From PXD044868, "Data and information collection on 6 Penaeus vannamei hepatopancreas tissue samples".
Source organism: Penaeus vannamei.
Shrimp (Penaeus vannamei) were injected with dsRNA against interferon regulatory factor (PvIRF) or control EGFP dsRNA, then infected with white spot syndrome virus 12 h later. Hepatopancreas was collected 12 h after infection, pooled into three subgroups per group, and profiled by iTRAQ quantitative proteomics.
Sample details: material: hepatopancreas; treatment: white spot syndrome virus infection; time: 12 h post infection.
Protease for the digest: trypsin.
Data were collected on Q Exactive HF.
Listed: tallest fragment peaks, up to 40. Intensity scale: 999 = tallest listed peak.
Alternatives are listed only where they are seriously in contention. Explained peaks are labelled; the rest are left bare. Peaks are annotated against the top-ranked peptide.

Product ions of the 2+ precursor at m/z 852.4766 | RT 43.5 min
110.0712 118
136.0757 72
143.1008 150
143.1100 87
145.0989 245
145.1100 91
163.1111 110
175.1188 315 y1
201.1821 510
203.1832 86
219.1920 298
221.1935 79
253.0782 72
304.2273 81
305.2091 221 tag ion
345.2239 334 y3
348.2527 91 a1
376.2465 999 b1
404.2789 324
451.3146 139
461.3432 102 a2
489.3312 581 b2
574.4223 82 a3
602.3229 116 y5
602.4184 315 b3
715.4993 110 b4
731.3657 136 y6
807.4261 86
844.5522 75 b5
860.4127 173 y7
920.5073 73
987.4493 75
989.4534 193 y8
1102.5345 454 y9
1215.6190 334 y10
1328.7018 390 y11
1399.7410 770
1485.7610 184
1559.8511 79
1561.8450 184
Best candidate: [+304.2054]-ALILEEEQEGIR
ID confidence: 0.99
Could also be: -
Theoretical neutral mass: 1702.9408 Da | Explained intensity: 56% | Bond coverage: 9 of 11 | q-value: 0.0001 | Protein match: Methylcrotonoyl-CoA carboxylase (C7M84_019617, A0A423SE92) | Neutral mass: 1702.939 Da | Cleavage: one end was not made by the enzyme | Order not fixed by the main ion series: Q8-E9, G10-I11